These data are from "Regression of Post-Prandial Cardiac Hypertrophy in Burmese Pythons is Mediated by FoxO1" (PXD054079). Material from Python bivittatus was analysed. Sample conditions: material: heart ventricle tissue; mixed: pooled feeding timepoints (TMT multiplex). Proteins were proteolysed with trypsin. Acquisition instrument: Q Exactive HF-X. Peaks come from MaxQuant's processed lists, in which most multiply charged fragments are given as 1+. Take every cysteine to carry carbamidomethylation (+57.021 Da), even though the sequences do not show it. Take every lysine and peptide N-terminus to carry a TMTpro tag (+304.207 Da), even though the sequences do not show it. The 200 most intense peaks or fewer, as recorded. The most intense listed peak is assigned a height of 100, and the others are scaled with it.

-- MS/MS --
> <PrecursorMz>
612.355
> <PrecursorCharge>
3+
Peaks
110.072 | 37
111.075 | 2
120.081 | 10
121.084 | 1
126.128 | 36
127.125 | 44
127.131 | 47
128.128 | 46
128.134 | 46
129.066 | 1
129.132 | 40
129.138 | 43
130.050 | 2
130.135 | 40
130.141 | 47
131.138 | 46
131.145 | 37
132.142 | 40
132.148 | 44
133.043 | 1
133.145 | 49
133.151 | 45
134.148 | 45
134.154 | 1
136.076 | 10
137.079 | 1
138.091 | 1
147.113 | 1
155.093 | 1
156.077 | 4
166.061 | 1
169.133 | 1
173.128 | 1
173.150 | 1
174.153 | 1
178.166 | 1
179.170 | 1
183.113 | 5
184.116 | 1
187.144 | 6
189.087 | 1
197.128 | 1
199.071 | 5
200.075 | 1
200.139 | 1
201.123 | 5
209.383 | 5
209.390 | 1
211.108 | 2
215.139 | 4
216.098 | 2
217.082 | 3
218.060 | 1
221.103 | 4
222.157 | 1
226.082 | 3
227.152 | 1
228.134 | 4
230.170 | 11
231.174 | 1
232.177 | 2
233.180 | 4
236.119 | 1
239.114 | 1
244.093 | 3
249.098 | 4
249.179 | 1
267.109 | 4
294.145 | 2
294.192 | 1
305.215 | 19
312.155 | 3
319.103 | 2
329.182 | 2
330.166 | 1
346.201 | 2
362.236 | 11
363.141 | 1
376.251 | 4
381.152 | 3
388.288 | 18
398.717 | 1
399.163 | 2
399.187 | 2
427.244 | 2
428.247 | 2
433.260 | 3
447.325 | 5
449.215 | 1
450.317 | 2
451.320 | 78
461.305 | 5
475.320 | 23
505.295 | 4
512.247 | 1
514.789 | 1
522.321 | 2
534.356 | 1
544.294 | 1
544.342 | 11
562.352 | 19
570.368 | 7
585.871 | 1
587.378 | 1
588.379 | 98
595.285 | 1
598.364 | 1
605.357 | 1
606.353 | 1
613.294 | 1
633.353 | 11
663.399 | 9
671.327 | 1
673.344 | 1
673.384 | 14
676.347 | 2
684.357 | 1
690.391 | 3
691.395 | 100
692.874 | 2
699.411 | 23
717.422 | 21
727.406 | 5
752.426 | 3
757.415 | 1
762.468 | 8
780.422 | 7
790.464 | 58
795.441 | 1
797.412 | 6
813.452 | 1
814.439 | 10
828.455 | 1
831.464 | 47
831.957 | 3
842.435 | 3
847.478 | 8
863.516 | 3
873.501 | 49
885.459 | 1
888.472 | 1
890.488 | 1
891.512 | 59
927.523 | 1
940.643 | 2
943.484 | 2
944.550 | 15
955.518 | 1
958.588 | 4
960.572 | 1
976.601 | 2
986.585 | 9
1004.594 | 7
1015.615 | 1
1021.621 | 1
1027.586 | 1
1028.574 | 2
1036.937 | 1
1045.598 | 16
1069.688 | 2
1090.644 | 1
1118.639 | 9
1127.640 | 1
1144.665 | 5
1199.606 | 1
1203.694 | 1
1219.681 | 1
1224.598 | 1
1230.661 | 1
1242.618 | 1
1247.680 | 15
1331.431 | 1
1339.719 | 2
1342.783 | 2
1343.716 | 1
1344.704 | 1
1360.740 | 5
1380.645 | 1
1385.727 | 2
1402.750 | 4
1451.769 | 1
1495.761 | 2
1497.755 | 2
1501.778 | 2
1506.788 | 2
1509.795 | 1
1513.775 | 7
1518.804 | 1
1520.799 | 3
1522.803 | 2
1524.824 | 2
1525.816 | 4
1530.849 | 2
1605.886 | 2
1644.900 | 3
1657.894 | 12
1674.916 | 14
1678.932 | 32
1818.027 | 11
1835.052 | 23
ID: GISEVTLNEHK
Match confidence: 99%
Other candidates: n/a
Chemical formula: C68[13C]14H137N17[15N]4O25; Share of listed intensity explained: 83%; Protein match: Heat shock protein beta-2 isoform X1 (HSPB2, A0A9F2Q377); Location: 61-71; Neutral mass: 1834.043 Da; Order not shown by the fragments: none
Annotation: 110.072 [imm H] | 111.075 [imm H isotope] | 126.128 [reporter ion] | 127.125 [reporter ion] | 127.131 [reporter ion] | 128.128 [reporter ion] | 128.134 [reporter ion] | 129.132 [reporter ion] | 129.138 [reporter ion] | 130.135 [reporter ion] | 130.141 [reporter ion] | 131.138 [reporter ion] | 131.145 [reporter ion] | 132.142 [reporter ion] | 132.148 [reporter ion] | 133.145 [reporter ion] | 133.151 [reporter ion] | 134.148 [reporter ion] | 134.154 [reporter ion] | 173.128 [internal IS-CO] | 183.113 [internal IS-H2O] | 184.116 [internal IS-H2O isotope] | 187.144 [internal TL-CO] | 189.087 [internal SE-CO] | 197.128 [internal TL-H2O] | 199.071 [internal SE-H2O] | 200.075 [internal SE-H2O isotope] | 200.139 [internal LN-CO] | 201.123 [internal IS] | 215.139 [internal TL] | 216.098 [internal NE-CO] | 217.082 [internal SE] | 226.082 [internal NE-H2O] | 228.134 [internal LN] | 239.114 [internal EH-CO] | 244.093 [internal NE] | 249.098 [internal EH-H2O] | 267.109 [internal EH] | 305.215 [whole tag] | 312.155 [internal ISE-H2O] | 329.182 [internal TLN] | 330.166 [internal ISE] | 362.236 [b1] | 363.141 [internal NEH-H2O] | 381.152 [internal NEH] | 447.325 [a2] | 451.320 [y1] | 475.320 [b2] | 514.789 [y6-NH3++] | 534.356 [a3] | 544.342 [b3-H2O] | 562.352 [b3] | 570.368 [y2-H2O] | 588.379 [y2] | 606.353 [p-H2O+++] | 663.399 [a4] | 673.384 [b4-H2O] | 684.357 [b10-NH3++] | 691.395 [b4] | 692.874 [b10++] | 699.411 [y3-H2O] | 717.422 [y3] | 762.468 [a5] | 790.464 [b5] | 813.452 [y4-H2O] | 814.439 [y4-NH3] | 831.464 [y4] | 863.516 [a6] | 873.501 [b6-H2O] | 891.512 [b6] | 927.523 [y5-NH3] | 944.550 [y5] | 976.601 [a7] | 986.585 [b7-H2O] | 1004.594 [b7] | 1027.586 [y6-H2O] | 1028.574 [y6-NH3] | 1045.598 [y6] | 1090.644 [a8] | 1118.639 [b8] | 1127.640 [y7-NH3] | 1144.665 [y7] | 1219.681 [a9] | 1230.661 [b9-NH3] | 1247.680 [b9] | 1343.716 [y9-NH3] | 1360.740 [y9] | 1835.052 [p]